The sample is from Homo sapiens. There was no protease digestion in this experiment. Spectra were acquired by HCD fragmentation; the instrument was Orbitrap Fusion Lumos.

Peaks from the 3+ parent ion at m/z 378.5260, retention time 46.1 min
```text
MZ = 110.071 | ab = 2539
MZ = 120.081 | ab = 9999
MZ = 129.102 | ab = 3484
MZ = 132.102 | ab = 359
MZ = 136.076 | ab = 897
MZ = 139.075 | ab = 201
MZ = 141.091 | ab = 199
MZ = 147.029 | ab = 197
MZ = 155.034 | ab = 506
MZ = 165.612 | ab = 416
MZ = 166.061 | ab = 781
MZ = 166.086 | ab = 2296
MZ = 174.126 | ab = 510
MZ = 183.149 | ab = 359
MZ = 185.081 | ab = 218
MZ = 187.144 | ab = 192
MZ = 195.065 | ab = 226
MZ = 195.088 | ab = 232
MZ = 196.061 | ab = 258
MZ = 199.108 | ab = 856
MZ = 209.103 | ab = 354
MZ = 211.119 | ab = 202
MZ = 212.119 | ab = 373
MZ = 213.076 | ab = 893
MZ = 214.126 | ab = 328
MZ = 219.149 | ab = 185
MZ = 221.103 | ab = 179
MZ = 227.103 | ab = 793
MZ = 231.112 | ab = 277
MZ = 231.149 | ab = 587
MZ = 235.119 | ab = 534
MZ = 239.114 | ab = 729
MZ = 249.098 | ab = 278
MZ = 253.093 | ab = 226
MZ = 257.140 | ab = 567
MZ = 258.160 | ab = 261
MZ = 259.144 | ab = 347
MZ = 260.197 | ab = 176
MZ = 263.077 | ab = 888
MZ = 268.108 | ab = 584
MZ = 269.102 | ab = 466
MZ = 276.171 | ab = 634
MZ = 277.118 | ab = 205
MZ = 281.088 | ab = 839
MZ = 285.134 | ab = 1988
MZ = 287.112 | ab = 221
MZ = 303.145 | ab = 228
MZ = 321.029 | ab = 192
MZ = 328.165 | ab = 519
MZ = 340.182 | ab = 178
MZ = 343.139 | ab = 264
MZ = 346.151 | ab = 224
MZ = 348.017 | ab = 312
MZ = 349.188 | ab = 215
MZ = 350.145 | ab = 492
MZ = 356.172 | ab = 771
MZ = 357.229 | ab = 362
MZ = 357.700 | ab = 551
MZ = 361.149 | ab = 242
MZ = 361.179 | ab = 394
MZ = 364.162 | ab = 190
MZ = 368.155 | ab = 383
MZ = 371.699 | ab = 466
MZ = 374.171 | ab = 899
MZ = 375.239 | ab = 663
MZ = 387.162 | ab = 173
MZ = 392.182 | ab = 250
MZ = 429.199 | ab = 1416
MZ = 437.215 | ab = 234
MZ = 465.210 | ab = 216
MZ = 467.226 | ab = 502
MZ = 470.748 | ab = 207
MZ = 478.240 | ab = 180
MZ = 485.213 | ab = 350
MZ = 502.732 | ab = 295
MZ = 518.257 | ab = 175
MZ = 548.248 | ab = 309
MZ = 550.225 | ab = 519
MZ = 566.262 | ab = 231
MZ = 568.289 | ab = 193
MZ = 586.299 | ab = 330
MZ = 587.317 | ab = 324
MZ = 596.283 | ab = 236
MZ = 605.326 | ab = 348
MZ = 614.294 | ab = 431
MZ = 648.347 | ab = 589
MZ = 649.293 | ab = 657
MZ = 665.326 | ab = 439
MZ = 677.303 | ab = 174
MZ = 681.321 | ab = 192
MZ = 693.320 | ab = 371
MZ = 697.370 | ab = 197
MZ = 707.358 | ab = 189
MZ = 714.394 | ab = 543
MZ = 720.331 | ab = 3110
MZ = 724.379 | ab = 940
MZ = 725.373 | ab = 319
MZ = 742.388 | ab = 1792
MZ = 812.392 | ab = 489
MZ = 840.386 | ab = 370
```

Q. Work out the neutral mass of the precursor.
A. 1132.556 Da, which is the difference m/z − 1.00728 multiplied by 3.

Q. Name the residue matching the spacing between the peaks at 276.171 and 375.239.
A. Observed difference: 99.068. Matching residue: valine (V). Residue mass: 99.068.

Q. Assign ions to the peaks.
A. 166.086 y1 +F; 392.182 y3 +PE; 276.171 b2 +KF; 375.239 b3 +V; 605.326 b5 +ET; 742.388 b6 +H; 371.699 b6^2; 277.118 y2-H2O; 374.171 y3-H2O; 840.386 y7-H2O; 258.160 b2-H2O; 259.144 b2-NH3; 357.229 b3-H2O; 587.317 b5-H2O; 724.379 b6-H2O; 714.394 a6; 346.151 internal HPE-H2O; 350.145 internal ETH-H2O; 364.162 internal HPE; 368.155 internal ETH; 465.210 internal ETHP; 467.226 internal VETH; 110.071 Imm-H; 120.081 Imm-F

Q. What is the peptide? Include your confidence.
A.
- KFVETHPEF (very high, 98%)

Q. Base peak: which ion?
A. m/z 120.081 is labelled Imm-F, which refers to the immonium ion of phenylalanine.